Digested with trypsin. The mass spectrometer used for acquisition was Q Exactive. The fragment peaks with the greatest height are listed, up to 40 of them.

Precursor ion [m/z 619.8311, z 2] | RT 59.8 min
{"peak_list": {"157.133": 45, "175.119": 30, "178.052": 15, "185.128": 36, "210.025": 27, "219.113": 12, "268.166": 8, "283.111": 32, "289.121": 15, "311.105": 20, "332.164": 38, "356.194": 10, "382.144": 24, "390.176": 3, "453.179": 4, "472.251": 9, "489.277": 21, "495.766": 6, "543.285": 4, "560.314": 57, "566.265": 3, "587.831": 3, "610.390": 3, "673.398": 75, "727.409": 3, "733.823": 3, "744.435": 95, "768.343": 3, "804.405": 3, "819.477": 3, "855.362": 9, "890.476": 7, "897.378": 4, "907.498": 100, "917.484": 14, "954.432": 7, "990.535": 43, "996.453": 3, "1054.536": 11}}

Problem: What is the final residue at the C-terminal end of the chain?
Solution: Arginine, R.

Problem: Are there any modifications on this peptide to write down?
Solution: Yes. On the peptide: oxidation on M3.

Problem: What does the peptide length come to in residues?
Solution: Peptide length = 11 residues.

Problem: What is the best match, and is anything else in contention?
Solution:
1. AIM[Oxidation]YALANTVR (99%)

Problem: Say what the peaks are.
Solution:
a2: 157.133
y1: 175.119
b2: 185.128
b3-CH4SO: 268.166
internal M[Oxidation]Y-CO: 283.111
internal M[Oxidation]Y: 311.105
b3: 332.164
internal M[Oxidation]YA: 382.144
y4-NH3: 472.251
y4: 489.277
y5-NH3: 543.285
y5: 560.314
b5: 566.265
precursor-CH4SO^2: 587.831
y6: 673.398
y7-NH3: 727.409
y7: 744.435
y8-NH3: 890.476
y8: 907.498
y9-CH4SO: 990.535
y9: 1054.536

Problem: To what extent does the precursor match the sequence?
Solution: We calculate m/z 619.8317, so the error is -1.0 ppm.